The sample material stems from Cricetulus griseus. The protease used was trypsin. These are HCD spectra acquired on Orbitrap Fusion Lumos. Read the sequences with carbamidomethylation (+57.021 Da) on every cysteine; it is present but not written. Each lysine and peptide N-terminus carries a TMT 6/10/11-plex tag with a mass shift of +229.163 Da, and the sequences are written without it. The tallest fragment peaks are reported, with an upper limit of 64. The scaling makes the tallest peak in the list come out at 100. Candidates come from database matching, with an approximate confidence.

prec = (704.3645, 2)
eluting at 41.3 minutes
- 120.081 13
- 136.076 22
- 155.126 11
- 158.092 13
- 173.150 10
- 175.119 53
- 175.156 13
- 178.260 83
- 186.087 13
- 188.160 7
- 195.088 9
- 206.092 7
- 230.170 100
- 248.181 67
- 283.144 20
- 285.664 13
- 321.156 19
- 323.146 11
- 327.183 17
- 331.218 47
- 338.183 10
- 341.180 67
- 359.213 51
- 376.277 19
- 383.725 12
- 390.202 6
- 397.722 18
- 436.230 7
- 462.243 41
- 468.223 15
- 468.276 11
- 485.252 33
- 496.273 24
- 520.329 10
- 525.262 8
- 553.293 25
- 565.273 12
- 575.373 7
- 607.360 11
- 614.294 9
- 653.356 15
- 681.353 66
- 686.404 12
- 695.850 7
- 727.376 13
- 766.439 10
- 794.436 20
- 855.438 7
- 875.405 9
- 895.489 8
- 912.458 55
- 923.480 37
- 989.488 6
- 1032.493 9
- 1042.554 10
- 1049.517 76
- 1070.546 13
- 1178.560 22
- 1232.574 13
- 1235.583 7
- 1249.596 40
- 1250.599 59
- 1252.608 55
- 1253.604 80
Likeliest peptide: EHGQIEFYR - 0.99
PTMs: only the fixed ones
Calculated mass: 1406.7146 Da
Precursor mass error: -0.1 ppm
Matched intensity: 61%
Backbone bonds with an ion: 8 of 8
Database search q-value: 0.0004
Precursor neutral mass: 1406.714 Da
Interpreted peaks: 120.081 -> immonium F, 136.076 -> immonium Y, 158.092 -> y1-NH3, 175.119 -> y1, 186.087 -> internal-GQ, 195.088 -> internal-HG, 230.170 -> whole tag, 321.156 -> y2-NH3, 323.146 -> internal-HGQ, 331.218 -> a1, 338.183 -> y2, 341.180 -> b4++, 359.213 -> b1, 390.202 -> internal-IEF, 397.722 -> b5++, 436.230 -> internal-HGQI, 462.243 -> b6++, 468.223 -> y3-NH3, 468.276 -> a2, 485.252 -> y3, 496.273 -> b2, 525.262 -> y8++, 553.293 -> b3, 614.294 -> y4, 653.356 -> a4, 681.353 -> b4, 695.850 -> precursor-NH3++, 727.376 -> y5, 766.439 -> a5, 794.436 -> b5, 855.438 -> y6, 895.489 -> a6, 912.458 -> y7, 923.480 -> b6, 1032.493 -> y8-NH3, 1042.554 -> a7, 1049.517 -> y8, 1070.546 -> b7